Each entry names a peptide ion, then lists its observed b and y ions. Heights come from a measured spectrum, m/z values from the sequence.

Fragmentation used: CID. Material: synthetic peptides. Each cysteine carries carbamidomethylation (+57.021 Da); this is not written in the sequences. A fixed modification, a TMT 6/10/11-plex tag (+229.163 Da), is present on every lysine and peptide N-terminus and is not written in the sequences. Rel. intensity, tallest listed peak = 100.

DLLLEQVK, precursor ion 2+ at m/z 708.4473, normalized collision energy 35
345.197	61	b1
376.276	100	y1
458.281	49	b2
475.344	35	y2
571.365	86	b3
603.403	59	y3
684.449	56	b4
732.445	61	y4
813.492	59	b5
845.529	76	y5
941.551	41	b6
958.613	44	y6
1040.619	66	b7
1071.698	48	y7

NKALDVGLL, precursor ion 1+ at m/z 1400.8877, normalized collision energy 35
701.471	7	b2
772.508	11	b3
885.592	12	b4
1000.619	100	b5
1057.682	3	y8
1099.688	31	b6
1156.709	15	b7
1269.793	31	b8

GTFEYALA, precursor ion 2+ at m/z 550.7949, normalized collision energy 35
203.139	8	y2
437.239	4	y4
535.308	4	b3
664.350	4	b4
827.414	8	b5
898.451	100	b6

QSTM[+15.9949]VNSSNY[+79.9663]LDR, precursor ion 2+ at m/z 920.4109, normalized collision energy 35
290.146	4	y2
358.229	71	b1
403.230	14	y3
445.261	27	b2
467.687	2	y7 2+
546.308	47	b3
646.260	27	y4
647.760	9	y10 2+
693.344	51	b4
698.284	1	y11 2+
741.800	7	y12 2+
760.303	26	y5
792.412	63	b5
847.335	64	y6
906.455	54	b6
934.367	58	y7
993.487	26	b7
1048.410	80	y8
1080.519	14	b8
1147.478	52	y9
1194.562	22	b9
1294.513	18	y10
1395.561	20	y11
1437.592	17	b10
1482.593	52	y12
1550.676	15	b11
1665.703	100	b12

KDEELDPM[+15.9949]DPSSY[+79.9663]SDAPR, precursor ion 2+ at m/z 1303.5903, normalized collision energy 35
587.428	1	b1
702.455	11	b2
831.498	2	b3
960.540	4	b4
962.362	5	y8
1059.414	66	y9
1073.624	4	b5
1074.976	2	b14 2+
1174.441	2	y10
1188.651	100	b6
1285.704	4	b7
1321.477	5	y11
1418.529	48	y12
1432.739	1	b8
1533.556	2	y13
1547.766	47	b9
1904.726	1	y16

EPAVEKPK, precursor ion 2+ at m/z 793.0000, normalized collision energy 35
359.213	27	b1
376.276	11	y1
456.266	3	b2
473.328	36	y2
480.318	2	y4 2+
527.303	10	b3
529.852	4	y5 2+
556.839	7	b6 2+
605.366	2	b7 2+
613.897	100	y7 2+
626.371	9	b4
755.414	22	b5
830.586	19	y3
959.629	12	y4
1058.697	6	y5
1112.672	21	b6
1129.734	3	y6
1209.724	2	b7
1226.787	56	y7